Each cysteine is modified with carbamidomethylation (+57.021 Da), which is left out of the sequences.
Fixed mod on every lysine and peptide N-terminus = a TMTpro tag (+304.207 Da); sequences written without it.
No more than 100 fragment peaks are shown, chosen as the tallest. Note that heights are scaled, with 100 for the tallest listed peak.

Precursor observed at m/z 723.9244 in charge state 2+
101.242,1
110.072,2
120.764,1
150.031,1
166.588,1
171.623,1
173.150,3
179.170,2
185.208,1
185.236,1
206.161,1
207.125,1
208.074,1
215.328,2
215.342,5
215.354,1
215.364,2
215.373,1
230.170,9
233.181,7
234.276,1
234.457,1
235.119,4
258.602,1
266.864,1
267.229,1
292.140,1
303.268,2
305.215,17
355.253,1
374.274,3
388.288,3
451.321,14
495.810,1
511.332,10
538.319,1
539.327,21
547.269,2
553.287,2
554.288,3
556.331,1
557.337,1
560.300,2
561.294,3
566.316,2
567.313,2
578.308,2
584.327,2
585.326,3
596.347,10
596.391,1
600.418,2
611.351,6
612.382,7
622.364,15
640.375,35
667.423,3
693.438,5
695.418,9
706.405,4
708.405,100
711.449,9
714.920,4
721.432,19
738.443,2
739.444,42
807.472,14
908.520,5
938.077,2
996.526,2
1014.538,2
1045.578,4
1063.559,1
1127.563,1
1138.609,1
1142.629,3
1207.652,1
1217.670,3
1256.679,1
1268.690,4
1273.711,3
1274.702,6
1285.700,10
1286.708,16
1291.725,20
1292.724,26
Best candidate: PHTVPCK
Est. probability: 0.99
Elemental formula: C52[13C]14H109N13[15N]4O16S; Theoretical neutral mass: 1445.8310 Da; Mass error: +2.2 ppm; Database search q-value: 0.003; Protein: Small ribosomal subunit protein uS5 (RPS2, P15880); Residues: 177-183; Measured neutral mass: 1445.834 Da; Order not shown by the fragments: none
Ion assignments: y1 (451.32); y2 (611.35); y3 (708.41); y4 (807.47); y5 (908.52); y6 (1045.58); b2 (539.33); b3 (640.38); b4 (739.44); b6 (996.53); b3-H2O (622.36); b4-H2O (721.43); a1 (374.27); a2 (511.33); a3 (612.38); a4 (711.45); precursor-H2O^2+ (714.92); Imm-H (110.07); intact tag (305.22)

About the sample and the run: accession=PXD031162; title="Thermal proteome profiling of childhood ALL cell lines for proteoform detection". Sample organism: Homo sapiens. Experimental condition: material: cells; health: childhood B cell precursor acute lymphoblastic leukemia; extract: soluble protein after heat treatment; fraction: 57. Protein cleavage by trypsin. The instrument was Q Exactive HF, and the fragmentation method was HCD.